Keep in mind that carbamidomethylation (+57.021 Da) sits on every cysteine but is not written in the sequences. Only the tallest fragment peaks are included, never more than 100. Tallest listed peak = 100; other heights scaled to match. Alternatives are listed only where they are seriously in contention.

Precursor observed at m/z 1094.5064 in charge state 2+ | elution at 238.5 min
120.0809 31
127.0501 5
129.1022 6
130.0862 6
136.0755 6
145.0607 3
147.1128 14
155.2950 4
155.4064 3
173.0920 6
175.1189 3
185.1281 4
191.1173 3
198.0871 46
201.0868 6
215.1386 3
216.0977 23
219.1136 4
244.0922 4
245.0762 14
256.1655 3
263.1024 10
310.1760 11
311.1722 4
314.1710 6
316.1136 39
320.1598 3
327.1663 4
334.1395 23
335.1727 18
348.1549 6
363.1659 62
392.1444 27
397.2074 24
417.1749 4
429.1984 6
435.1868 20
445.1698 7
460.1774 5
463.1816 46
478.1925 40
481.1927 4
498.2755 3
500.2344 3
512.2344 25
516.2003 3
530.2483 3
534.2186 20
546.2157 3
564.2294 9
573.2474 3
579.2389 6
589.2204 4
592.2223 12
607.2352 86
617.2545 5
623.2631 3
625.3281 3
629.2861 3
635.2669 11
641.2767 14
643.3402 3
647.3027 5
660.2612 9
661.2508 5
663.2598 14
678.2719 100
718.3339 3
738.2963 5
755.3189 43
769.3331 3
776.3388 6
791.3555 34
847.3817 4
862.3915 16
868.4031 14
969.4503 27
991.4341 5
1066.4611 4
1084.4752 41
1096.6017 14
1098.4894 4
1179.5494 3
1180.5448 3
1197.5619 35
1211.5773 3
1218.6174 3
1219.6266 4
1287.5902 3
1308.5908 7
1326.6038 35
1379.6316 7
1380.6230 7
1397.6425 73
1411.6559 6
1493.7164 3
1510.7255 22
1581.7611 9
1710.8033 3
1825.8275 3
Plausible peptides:
1. [+43.0058]-TAFDEAIAELDTLNEDSYK | very likely, 90%
Monoisotopic mass: 2186.9855 Da; Share of listed intensity explained: 83%; Backbone bonds with an ion: 18 of 18; From protein: 14-3-3 protein theta (YWHAQ, P27348); Taxon: Homo sapiens; Measured neutral mass: 2186.998 Da
Peak identities:
- 120.0809: imm. F
- 129.1022: y1-H2O
- 130.0862: y1-NH3
- 136.0755: imm. Y
- 145.0607: b1
- 147.1128: y1
- 173.0920: int(EA-CO)
- 185.1281: int(AI)
- 191.1173: int(AF-CO)
- 198.0871: b2-H2O
- 201.0868: int(EA)
- 215.1386: int(TL)
- 216.0977: b2
- 219.1136: int(AF)
- 244.0922: int(NE)
- 245.0762: int(DE)
- 256.1655: int(AIA)
- 263.1024: int(FD)
- 310.1760: y2
- 314.1710: int(EAI)
- 316.1136: int(DEA)
- 334.1395: int(AFD)
- 335.1727: a3
- 363.1659: b3
- 392.1444: int(FDE)
- 397.2074: y3
- 429.1984: int(DEAI)
- 460.1774: b4-H2O
- 463.1816: int(AFDE)
- 478.1925: b4
- 512.2344: y4
- 579.2389: a5
- 589.2204: b5-H2O
- 607.2352: b5
- 623.2631: y5-H2O
- 641.2767: y5
- 660.2612: b6-H2O
- 678.2719: b6
- 738.2963: y6-NH3
- 755.3189: y6
- 791.3555: b7
- 862.3915: b8
- 868.4031: y7
- 969.4503: y8
- 991.4341: b9
- 1066.4611: y9-H2O
- 1084.4752: y9
- 1179.5494: y10-H2O
- 1180.5448: y10-NH3
- 1197.5619: y10
- 1308.5908: y11-H2O
- 1326.6038: y11
- 1379.6316: y12-H2O
- 1380.6230: y12-NH3
- 1397.6425: y12
- 1510.7255: y13
- 1581.7611: y14
- 1710.8033: y15
- 1825.8275: y16

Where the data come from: Sample origin: Homo sapiens. Recorded for this sample: strain: SUM159; material: cancer cells; resistance: MZ1-resistant; extract: total proteome. Proteins were cut into peptides with trypsin. Fragmented using HCD.